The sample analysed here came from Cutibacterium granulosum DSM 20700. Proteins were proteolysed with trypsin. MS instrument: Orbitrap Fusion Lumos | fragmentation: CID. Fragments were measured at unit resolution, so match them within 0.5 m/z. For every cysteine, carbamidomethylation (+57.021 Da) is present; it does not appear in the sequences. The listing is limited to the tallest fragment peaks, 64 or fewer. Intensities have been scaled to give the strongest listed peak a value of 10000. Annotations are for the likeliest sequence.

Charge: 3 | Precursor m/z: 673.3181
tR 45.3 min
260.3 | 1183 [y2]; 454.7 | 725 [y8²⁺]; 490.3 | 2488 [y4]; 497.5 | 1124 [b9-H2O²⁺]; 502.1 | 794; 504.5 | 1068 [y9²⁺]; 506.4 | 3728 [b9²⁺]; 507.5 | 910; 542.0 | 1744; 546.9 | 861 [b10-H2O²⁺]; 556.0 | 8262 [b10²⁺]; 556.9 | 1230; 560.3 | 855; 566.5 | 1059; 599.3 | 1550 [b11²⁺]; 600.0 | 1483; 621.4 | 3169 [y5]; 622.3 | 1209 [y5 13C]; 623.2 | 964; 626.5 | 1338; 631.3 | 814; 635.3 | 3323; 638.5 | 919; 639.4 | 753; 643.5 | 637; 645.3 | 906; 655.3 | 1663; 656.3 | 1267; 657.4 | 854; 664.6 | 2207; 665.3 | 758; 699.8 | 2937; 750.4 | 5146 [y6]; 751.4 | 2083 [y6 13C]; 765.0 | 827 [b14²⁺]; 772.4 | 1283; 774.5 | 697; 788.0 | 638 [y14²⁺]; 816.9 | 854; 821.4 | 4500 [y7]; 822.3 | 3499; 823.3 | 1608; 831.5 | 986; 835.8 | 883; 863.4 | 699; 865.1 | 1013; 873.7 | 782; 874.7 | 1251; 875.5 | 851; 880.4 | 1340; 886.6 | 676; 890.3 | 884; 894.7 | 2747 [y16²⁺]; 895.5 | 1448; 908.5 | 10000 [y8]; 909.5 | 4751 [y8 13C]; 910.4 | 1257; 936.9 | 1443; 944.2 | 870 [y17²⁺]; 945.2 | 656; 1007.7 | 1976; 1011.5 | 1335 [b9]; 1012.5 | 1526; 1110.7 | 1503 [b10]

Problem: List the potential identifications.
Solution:
- MVGRPGYSYVSAEMDDIK - 0.99

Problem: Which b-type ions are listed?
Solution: b9, b10, b11 and b14.

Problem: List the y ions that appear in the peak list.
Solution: y2, y4, y5, y6, y7, y8, y9, y14, y16 and y17.

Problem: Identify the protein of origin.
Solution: Aminopeptidase (L860_01605, A0A9X5R1N6), residues 286 to 303; it is shared, with other genes numbering 1.

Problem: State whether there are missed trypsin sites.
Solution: No missed cleavages.